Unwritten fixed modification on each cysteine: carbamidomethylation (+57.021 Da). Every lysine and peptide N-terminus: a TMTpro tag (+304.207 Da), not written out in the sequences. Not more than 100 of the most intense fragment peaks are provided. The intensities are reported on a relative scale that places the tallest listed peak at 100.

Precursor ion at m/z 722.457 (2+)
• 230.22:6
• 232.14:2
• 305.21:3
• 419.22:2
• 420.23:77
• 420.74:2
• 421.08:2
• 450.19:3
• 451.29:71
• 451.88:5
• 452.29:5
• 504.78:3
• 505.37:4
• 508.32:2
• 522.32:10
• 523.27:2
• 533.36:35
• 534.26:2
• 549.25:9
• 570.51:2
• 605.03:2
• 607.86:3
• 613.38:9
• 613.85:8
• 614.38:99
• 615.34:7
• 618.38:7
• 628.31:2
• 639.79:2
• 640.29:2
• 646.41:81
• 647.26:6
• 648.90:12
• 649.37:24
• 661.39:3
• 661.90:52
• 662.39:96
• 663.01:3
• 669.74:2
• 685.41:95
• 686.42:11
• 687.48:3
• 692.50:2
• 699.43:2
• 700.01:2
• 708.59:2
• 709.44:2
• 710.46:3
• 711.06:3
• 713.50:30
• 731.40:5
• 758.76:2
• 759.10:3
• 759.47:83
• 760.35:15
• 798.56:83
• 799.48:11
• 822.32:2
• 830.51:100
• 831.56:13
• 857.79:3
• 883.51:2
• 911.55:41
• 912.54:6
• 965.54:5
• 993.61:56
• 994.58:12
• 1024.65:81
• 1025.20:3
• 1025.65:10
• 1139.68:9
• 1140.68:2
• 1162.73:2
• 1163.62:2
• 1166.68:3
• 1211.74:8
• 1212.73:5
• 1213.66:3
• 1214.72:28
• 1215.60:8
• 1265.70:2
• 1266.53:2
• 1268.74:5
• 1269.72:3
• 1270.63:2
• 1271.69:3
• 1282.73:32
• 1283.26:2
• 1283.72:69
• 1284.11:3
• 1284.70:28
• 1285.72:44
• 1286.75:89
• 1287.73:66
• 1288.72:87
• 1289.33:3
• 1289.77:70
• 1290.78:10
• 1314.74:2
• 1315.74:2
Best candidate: DLLLAYK [confident, 99%]
Formula: C56[13C]14H116N10[15N]4O17
Calculated mass: 1442.8994 Da
Cleavages seen: 6 of 6
Protein match: Pyruvate dehydrogenase E1 component (KY5_2447, A0A291Q7I9)
Location: 568-574
Precursor neutral mass: 1442.899 Da
Marked peaks:
b1: 420.23
y1: 451.29
a2: 505.37
b2: 533.36
b2 isotope: 534.26
y2: 614.38
y2 isotope: 615.34
a3: 618.38
b3: 646.41
b3 isotope: 647.26
y3: 685.41
y3 isotope: 686.42
parent-H2O++: 713.50
b4: 759.47
b4 isotope: 760.35
y4: 798.56
y4 isotope: 799.48
b5: 830.51
b5 isotope: 831.56
y5: 911.55
y5 isotope: 912.54
a6: 965.54
b6: 993.61
b6 isotope: 994.58
y6: 1024.65

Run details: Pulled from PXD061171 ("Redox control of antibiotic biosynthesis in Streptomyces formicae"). The sample was taken from Streptomyces formicae. Recorded for this sample: material: whole-cell biomass; medium: SFM agar; time: 5 days growth. Protein digestion was performed with trypsin. Instrument and fragmentation method: Orbitrap Eclipse, CID. Expect fragment mass errors of up to 0.5 m/z.